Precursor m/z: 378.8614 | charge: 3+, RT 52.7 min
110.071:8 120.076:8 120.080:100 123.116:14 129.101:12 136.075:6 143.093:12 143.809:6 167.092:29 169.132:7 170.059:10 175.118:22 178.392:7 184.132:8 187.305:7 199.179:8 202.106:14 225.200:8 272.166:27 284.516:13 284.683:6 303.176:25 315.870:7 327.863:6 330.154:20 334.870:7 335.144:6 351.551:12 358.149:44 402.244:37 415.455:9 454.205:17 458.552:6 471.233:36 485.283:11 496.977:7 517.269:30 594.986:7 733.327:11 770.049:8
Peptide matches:
#1 [Carbamidomethyl]-HYLFDVQR (confidence 40%)
#2 H[Carbamidomethyl]YLFDVQR (confidence 30%)
Same sequence; the site is what is uncertain.
Measured neutral mass: 1133.562 Da
Peaks accounted for, assuming the first: 120.080: Imm-F, 358.149: b2, 402.244: y3, 471.233: b3, 517.269: y4, 167.092: a1, 303.176: y2, 175.118: y1, 330.154: a2, 733.327: b5, 110.071: Imm-H, 136.075: Imm-Y

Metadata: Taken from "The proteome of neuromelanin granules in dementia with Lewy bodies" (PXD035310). The sample derives from Homo sapiens. The sample was digested using trypsin. Measured on Orbitrap Fusion Lumos (HCD).